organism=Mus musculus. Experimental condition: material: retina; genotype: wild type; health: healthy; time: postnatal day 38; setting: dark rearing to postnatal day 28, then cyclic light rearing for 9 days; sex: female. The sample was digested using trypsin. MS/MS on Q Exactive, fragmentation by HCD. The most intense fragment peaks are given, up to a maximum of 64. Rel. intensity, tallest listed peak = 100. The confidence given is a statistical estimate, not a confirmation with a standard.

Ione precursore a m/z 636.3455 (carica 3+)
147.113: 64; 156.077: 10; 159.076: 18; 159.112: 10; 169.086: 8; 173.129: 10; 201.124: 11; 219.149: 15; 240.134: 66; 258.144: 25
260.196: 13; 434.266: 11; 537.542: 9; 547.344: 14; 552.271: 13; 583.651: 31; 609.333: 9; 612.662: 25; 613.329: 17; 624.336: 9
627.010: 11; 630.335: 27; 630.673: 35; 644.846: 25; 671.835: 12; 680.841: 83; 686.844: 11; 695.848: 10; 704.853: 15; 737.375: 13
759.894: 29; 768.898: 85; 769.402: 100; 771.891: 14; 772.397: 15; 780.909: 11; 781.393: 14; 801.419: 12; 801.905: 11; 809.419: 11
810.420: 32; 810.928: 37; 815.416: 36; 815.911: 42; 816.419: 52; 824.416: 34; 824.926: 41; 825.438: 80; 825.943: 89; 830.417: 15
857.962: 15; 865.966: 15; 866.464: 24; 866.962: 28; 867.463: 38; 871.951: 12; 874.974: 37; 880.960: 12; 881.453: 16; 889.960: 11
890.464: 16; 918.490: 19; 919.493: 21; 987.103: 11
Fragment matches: 147.113 (y1); 260.196 (y2); 434.266 (y4); 547.344 (y5); 768.898 (y15++); 825.438 (y16++); 874.974 (y17++); 583.651 (y17+++); 918.490 (y18++); 612.662 (y18+++); 159.076 (b2); 258.144 (b3); 759.894 (y15-H2O++); 865.966 (y17-H2O++); 866.464 (y17-NH3++); 240.134 (b3-H2O); 810.420 (b9-NH3); 630.335 (precursor-H2O+++); 630.673 (precursor-NH3+++); 769.402 (y15++ iso1); 825.943 (y16++ iso1); 866.962 (y17-NH3++ iso1); 867.463 (y17-NH3++ iso2)
Proposed peptide: ASVLGQLASLPGLDLSSLK + a potassium ion in place of a proton (+37.956 Da) (site open)
P(correct): 0.40
Also possible: something unlisted (prob. 0.60)
Precursor neutral mass: 1906.015 Da